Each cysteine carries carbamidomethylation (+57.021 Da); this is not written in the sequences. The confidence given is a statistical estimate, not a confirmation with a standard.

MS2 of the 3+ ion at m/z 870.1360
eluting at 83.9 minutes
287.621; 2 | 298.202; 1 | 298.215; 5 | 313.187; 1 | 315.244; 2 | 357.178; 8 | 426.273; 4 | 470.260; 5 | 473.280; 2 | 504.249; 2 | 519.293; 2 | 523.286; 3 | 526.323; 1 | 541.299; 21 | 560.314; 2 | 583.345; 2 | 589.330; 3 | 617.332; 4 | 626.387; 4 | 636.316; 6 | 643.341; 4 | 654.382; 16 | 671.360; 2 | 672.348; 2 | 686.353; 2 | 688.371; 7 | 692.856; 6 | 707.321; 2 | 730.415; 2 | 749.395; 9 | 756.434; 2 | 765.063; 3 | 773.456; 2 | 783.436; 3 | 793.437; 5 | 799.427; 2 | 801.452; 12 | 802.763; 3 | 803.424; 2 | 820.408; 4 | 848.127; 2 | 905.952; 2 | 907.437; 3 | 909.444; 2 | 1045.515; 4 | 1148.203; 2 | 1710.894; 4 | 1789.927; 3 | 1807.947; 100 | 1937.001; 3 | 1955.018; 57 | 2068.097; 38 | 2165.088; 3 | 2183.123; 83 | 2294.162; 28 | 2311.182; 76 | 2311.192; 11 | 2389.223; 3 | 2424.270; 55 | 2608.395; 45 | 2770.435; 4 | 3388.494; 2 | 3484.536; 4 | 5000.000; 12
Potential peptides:
  AIIQDLFPNVLLPEHDYGELRR [0.99]
Error: +2.0 ppm; Share of listed intensity explained: 86%; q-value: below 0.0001; Measured neutral mass: 2607.386 Da; Order taken from the database: A1-I2, N9-V10, P13-E14, H15-D16, Y17-E19, L20-R22
Explained peaks:
y6+: 793.437
y8+ +HD: 1045.515
y10++ +PE: 636.316
y11++ +L: 692.856
y12++ +L: 749.395
y14+ +NV: 1710.894
y15+ +P: 1807.947
y16+ +F: 1955.018
y17+ +L: 2068.097
y18+ +D: 2183.123
y19+ +Q: 2311.182
y20+ +I: 2424.270
b3+ +AII: 298.215
b4+ +Q: 426.273
b5+ +D: 541.299
b6+ +L: 654.382
b7+ +F: 801.452
b19+: 2165.088
y15-H2O+: 1789.927
y16-H2O+: 1937.001
y19-NH3+: 2294.162
b5-H2O+: 523.286
b7-H2O+: 783.436
a6+: 626.387
a7+: 773.456
parent+: 2608.395
internal IQD: 357.178
internal IIQD: 470.260
internal QDLF: 504.249

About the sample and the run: The biological material was derived from Adineta vaga. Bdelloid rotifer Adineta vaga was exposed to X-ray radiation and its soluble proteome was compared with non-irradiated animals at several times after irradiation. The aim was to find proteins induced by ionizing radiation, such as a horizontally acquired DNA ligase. Experimental condition: material: whole animal soluble protein extract. Proteins were proteolysed with trypsin. Measurements were performed with timsTOF Pro as the instrument.